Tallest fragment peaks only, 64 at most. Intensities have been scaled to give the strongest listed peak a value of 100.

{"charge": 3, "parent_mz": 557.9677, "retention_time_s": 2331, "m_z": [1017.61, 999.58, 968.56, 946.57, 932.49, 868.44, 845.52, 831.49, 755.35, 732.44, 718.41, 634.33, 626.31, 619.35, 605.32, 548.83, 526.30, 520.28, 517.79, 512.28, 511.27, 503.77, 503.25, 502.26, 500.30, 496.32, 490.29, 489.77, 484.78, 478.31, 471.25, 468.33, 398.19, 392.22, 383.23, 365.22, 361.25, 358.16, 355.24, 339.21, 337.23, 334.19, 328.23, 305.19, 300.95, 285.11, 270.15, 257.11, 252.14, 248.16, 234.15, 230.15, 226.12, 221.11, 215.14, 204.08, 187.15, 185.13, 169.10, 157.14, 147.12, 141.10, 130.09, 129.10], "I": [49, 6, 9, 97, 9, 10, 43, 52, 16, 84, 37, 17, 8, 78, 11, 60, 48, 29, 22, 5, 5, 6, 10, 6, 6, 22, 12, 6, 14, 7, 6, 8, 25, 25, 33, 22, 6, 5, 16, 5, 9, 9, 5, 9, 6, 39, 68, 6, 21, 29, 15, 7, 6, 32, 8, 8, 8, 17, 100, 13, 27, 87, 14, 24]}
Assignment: IAVINEDKPVEMEGK [tentative, 60%]
Precursor neutral mass: 1670.881 Da
Identified fragments:
* 130.09 = y1-NH3
* 147.12 = y1
* 157.14 = a2
* 185.13 = b2

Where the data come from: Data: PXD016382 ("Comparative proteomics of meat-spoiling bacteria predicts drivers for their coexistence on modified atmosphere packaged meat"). The sample: material: bacterial cells; medium: meat simulation medium; time: exponential growth phase. Protein digestion was performed with trypsin. The fragmentation method was HCD, and the measurements were made on Q Exactive HF-X.